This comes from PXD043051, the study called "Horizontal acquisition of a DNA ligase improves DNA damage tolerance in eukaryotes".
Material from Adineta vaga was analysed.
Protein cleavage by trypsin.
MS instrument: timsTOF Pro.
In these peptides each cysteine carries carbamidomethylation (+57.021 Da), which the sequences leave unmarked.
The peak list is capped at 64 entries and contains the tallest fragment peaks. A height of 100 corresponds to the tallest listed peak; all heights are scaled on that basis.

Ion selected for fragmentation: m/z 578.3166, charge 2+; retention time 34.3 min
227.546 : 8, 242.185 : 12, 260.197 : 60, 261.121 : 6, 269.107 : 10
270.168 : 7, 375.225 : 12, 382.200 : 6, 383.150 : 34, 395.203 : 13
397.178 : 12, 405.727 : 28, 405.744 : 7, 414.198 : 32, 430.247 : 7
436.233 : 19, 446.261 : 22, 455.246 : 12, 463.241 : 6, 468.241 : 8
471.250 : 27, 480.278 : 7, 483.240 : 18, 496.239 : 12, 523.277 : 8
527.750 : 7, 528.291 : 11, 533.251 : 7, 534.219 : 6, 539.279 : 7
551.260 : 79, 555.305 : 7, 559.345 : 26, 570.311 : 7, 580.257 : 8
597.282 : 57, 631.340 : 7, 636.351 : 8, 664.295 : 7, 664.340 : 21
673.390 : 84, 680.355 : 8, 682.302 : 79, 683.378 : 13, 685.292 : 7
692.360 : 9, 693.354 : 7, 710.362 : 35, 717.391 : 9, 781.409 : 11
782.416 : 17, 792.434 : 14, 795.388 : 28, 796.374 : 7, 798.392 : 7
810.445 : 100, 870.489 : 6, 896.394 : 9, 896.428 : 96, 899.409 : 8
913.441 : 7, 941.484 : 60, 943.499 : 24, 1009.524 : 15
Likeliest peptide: TLMHNIADLK (almost certain, 99%)
Theoretical neutral mass: 1154.6118 Da
Precursor error: +5.9 ppm
Matched intensity: 61%
Backbone bonds with an ion: 8 of 9
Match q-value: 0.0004
Precursor neutral mass: 1154.619 Da
Order not shown by the fragments: T1-L2
Annotated peaks: y2 = 260.197 | y3 = 375.225 | y4 = 446.261 | y5 = 559.345 | y6 = 673.390 | y7 = 810.445 | y7^2+ = 405.727 | y8 = 941.484 | y8^2+ = 471.250 | b4 = 483.240 | b5 = 597.282 | b6 = 710.362 | b7 = 781.409 | b8 = 896.428 | b9 = 1009.524 | y2-H2O = 242.185 | y7-H2O = 792.434 | b5-NH3 = 580.257 | b6-H2O = 692.360 | b7-H2O^2+ = 382.200 | a4 = 455.246 | internal MH = 269.107 | internal MHN = 383.150 | internal NIAD = 414.198 | internal HNIA = 436.233